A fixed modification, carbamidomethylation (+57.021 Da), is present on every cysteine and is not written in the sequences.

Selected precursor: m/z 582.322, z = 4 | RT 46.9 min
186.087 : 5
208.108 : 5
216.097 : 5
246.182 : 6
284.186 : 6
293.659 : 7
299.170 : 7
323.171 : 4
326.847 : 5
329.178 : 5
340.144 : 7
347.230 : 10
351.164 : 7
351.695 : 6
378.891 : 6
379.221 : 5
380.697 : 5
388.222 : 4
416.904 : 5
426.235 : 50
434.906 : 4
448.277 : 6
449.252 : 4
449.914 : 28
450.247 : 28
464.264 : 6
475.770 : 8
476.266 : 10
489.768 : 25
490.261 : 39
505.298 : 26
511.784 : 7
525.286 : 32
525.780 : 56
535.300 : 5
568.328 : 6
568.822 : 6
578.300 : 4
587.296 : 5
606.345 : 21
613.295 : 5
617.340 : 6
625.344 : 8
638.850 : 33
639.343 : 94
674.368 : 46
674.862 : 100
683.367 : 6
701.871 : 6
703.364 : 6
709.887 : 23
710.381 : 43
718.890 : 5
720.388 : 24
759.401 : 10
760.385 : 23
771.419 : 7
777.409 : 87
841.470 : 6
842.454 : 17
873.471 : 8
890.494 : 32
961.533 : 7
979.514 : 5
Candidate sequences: {"QPAAVHALAHAINAALGNTGTTVK": "highly likely"}
Mods: none | Elemental formula: C101H168N32O31 | Backbone bonds with an ion: 9 of 23 | Observed mass: 2325.259 Da | Order not shown by the fragments: Q1-A14, V23-K24
Peak labels: 246.182 y(2); 347.230 y(3); 448.277 y(4); 505.298 y(5); 606.345 y(6); 720.388 y(7); 777.409 y(8); 890.494 y(9); 961.533 y(10); 683.367 b(14)^2; 718.890 b(15)^2; 703.364 y(7)-17; 351.695 y(7)-18^2; 759.401 y(8)-18; 760.385 y(8)-17; 380.697 y(8)-17^2; 873.471 y(9)-17; 208.108 b(2)-18; 351.164 b(4)-17; 449.252 b(5)-18; 587.296 b(6)-17; 293.659 b(6)-18^2; 329.178 b(7)-18^2; 771.419 b(8)-17; 841.470 b(9)-18; 842.454 b(9)-17; 979.514 b(10)-17; 489.768 b(10)-18^2; 490.261 b(10)-17^2; 525.286 b(11)-18^2; 525.780 b(11)-17^2; 638.850 b(13)-18^2; 639.343 b(13)-17^2; 674.368 b(14)-18^2; 674.862 b(14)-17^2; 709.887 b(15)-18^2; 710.381 b(15)-17^2; 186.087 internal-NA; 216.097 internal-NT; 299.170 internal-AIN

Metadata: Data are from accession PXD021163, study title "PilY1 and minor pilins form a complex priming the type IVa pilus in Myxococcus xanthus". Sample organism: Myxococcus xanthus DK 1622. The sample: strain: DK1622 derivative. The protease used was trypsin. Spectrometer: Q Exactive.